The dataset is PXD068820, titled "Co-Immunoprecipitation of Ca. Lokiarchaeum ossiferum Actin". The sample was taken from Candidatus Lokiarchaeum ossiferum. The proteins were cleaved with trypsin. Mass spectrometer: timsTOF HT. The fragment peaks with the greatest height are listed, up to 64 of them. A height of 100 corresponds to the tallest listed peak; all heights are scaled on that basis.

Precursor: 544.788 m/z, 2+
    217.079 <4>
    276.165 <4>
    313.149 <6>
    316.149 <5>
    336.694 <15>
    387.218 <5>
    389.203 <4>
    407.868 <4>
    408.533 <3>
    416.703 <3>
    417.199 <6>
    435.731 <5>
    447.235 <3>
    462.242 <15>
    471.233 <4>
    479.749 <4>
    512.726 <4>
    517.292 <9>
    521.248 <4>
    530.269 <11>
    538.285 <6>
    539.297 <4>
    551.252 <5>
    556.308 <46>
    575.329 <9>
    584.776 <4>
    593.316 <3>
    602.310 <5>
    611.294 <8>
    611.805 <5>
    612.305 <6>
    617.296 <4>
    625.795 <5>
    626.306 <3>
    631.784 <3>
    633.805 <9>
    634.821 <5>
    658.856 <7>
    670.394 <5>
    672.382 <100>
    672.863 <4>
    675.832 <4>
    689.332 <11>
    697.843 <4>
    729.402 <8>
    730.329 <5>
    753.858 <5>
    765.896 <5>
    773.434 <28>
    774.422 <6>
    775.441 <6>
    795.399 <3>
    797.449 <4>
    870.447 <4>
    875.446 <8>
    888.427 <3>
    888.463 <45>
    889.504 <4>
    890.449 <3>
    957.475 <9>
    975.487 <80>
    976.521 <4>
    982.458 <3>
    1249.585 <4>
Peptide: ISDTPIWTR
Certainty: almost certain, 99%
Molecular formula: C49H77N13O15; Calculated monoisotopic mass: 1087.5662 Da; Share of listed intensity explained: 54%; Source protein: pyruvate synthase (NEF87_002291, A0ABY6HTW7); Protein positions: 55-63; Measured neutral mass: 1087.561 Da; Residues the ladder does not order: T8-R9
Annotation: 276.165: y2 | 316.149: b3 | 336.694: y5++ | 387.218: y6++ | 389.203: a4 | 417.199: b4 | 435.731: y7-H2O++ | 462.242: y3 | 575.329: y4 | 672.382: y5 | 773.434: y6 | 795.399: b7-H2O | 870.447: y7-H2O | 888.463: y7 | 957.475: y8-H2O | 975.487: y8